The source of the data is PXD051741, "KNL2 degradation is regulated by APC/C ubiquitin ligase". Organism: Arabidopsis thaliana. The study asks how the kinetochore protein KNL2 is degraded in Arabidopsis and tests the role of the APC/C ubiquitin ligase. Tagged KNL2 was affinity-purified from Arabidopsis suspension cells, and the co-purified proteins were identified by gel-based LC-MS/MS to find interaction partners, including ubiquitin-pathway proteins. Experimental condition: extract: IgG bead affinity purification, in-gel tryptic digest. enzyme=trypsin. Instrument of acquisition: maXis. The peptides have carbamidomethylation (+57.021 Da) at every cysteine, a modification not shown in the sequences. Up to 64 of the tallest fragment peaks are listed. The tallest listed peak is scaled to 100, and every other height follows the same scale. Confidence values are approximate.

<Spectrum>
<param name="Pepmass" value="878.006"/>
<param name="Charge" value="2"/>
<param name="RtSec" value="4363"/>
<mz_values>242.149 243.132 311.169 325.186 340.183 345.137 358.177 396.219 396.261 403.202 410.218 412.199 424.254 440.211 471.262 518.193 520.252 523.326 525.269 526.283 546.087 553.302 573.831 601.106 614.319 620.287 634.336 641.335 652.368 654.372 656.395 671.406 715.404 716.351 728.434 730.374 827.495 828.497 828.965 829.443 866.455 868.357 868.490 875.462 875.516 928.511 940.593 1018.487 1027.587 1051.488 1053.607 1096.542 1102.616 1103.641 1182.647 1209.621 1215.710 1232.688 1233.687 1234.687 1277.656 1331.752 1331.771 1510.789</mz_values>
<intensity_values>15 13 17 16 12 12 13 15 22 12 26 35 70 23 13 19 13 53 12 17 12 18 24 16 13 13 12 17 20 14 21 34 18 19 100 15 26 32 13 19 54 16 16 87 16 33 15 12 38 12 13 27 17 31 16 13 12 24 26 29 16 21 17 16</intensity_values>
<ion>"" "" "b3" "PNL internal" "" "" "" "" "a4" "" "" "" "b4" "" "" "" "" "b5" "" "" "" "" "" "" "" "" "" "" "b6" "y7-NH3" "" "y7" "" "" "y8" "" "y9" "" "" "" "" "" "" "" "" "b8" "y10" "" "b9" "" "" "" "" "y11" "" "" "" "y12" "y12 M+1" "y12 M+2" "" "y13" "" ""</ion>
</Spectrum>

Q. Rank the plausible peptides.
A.
#1 VPNLVEYLVGPLGSGLK [0.99]

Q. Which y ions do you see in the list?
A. y7, y8, y9, y10, y11, y12 and y13.

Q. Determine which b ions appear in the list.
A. b3, b4, b5, b6, b8 and b9.

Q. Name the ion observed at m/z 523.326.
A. m/z 523.326 is b5: the first 5 residues (VPNLV), charge 1+.

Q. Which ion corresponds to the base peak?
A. m/z 728.434 is due to y8, that is, the last 8 residues (GPLGSGLK), charge 1+.